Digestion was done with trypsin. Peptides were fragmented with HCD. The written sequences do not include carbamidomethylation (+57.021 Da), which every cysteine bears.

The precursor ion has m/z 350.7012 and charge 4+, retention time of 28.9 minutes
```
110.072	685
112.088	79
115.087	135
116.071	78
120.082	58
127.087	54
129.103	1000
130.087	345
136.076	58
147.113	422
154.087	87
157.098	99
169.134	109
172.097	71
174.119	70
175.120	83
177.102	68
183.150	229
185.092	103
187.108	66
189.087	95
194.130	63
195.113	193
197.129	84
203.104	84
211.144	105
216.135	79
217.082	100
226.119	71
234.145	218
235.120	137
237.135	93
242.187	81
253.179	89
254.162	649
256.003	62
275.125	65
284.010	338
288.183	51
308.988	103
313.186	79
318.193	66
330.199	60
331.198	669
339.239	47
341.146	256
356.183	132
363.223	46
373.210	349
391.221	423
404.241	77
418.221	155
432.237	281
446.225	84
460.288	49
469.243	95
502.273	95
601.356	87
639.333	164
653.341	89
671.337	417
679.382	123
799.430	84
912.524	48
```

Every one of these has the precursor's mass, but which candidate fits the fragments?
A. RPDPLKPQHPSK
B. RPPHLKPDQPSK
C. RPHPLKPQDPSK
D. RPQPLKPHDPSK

Candidate C.

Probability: 0.99
Assignments: y1 +K (147.113); y2 +S (234.145); y3 +P (331.198); y4 +D (446.225); y6 +PQ (671.337); y7 +K (799.430); y8 +L (912.524); b2 +RP (254.162); b3 +H (391.221); b5 +PL (601.356); y1-H2O (129.103); y1-NH3 (130.087); y2-H2O (216.135); y3-H2O (313.186); y3-H2O++ (157.098); b2-NH3 (237.135); b3-H2O (373.210); b3-H2O++ (187.108); a3 (363.223); internal-PL-CO (183.150); internal-PS (185.092); internal-PL (211.144); internal-PQ (226.119); internal-PH (235.120); internal-LK (242.187); internal-PLK (339.239); internal-PQD (341.146); internal-KPQD (469.243); internal-PLKPQD (679.382); Imm-H (110.072); Imm-R-NH3 (112.088)